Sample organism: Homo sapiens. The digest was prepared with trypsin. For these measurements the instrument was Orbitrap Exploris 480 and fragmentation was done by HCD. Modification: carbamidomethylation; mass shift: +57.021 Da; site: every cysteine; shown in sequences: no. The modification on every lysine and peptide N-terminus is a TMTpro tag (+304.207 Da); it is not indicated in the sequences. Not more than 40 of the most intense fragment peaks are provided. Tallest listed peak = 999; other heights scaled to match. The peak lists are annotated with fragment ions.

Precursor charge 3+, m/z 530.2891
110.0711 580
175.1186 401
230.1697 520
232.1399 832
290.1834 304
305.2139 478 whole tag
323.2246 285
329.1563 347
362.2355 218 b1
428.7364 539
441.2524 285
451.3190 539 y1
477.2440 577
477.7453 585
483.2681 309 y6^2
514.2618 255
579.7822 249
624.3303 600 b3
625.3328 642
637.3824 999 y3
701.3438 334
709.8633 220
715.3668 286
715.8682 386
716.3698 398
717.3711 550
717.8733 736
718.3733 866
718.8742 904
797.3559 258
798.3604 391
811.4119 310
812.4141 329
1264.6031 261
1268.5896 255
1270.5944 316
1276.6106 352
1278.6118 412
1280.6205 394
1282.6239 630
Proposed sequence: GFDGRN(+0.98)GEK
Certainty: possible
Neutral mass: 1587.845 Da